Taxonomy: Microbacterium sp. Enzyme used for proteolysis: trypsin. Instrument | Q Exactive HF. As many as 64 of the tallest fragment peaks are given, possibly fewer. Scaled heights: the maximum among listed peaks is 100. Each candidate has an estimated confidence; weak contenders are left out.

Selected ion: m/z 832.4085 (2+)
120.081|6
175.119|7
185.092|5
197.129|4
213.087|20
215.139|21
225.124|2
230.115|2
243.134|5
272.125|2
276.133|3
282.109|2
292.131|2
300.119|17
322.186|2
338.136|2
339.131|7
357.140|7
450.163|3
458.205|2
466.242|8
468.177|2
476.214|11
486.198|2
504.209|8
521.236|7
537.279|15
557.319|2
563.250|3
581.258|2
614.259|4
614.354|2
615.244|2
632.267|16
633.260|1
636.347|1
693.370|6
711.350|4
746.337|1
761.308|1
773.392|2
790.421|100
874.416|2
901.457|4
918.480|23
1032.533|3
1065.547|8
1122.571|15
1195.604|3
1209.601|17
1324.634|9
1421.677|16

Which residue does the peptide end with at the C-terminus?
Arginine, i.e. R.

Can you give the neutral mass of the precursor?
Subtract 1.00728 from the m/z and multiply the result by 2: 1662.802 Da.

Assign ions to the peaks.
y1 +R (175.119), y2 +F (322.186), y4 +GS (466.242), y5 +A (537.279), y6 +V (636.347), y7 +G (693.370), y8 +P (790.421), y9 +Q (918.480), y10 +F (1065.547), y11 +G (1122.571), y12 +S (1209.601), y13 +D (1324.634), y14 +P (1421.677), y14++ (711.350), b2 +EL (243.134), b7 (746.337), y8-NH3 (773.392), y9-NH3 (901.457), b2-H2O (225.124), b6-H2O (581.258), a2 (215.139), internal-PD-CO (185.092), internal-PD (213.087), internal-FQ (276.133), internal-PDS-H2O (282.109), internal-SGF (292.131), internal-PDS (300.119), internal-PDSG (357.140), internal-PDSGF (504.209), internal-PDSGFQ (632.267), imm(F) (120.081)

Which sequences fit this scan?
ELPDSGFQPGVAGSFR (99%)

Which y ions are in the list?
y1, y2, y4, y5, y6, y7, y8, y9, y10, y11, y12, y13 and y14.

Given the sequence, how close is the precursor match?
Error +1.4 ppm vs. calculated m/z 832.4074.

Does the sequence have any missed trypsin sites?
Count: 0.

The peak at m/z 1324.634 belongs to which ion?
The identity of the m/z 1324.634 peak is y13: the last 13 residues (DSGFQPGVAGSFR), charge 1+.